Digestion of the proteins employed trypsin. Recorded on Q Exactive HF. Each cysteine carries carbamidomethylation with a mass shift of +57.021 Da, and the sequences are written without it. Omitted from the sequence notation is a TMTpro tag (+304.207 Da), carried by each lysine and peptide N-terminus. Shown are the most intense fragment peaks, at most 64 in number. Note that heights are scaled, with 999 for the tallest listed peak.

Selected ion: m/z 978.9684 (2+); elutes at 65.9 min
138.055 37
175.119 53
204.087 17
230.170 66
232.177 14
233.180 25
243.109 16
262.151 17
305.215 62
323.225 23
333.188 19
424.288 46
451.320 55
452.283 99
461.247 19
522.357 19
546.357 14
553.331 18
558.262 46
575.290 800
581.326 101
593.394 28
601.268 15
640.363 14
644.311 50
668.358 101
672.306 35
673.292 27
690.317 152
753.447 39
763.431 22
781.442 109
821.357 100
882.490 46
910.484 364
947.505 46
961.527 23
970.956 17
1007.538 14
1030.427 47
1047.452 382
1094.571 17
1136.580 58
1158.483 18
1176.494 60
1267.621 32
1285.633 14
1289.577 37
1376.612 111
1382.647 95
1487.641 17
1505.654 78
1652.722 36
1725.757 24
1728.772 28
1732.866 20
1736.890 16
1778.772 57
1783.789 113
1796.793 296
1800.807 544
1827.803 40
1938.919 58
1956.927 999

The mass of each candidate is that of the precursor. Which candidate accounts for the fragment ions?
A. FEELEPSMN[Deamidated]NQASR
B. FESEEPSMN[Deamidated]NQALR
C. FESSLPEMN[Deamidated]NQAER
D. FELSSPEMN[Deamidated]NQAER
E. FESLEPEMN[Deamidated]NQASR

Choice E, FESLEPEMN[Deamidated]NQASR. The matched b and y ions number 14 for A, 7 for B, 8 for C, 8 for D and 21 for E.

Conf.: 0.99
Fragment matches: {"1956.927": "parent", "575.290": "y5", "1047.452": "y9", "910.484": "b5", "690.317": "y6", "1376.612": "y12", "781.442": "b4", "668.358": "b3", "581.326": "b2", "821.357": "y7", "452.283": "b1", "1382.647": "b9", "1505.654": "y13", "305.215": "intact tag", "1176.494": "y10", "1136.580": "b7", "175.119": "y1", "1030.427": "y9-NH3", "424.288": "a1", "882.490": "a5", "558.262": "y5-NH3", "753.447": "a4", "1289.577": "y11", "672.306": "y6-H2O", "1267.621": "b8", "673.292": "y6-NH3", "763.431": "b4-H2O", "333.188": "y3", "461.247": "y4", "553.331": "a2", "1158.483": "y10-H2O", "1487.641": "y13-H2O", "262.151": "y2", "243.109": "internal NQ", "640.363": "a3", "1007.538": "b6"}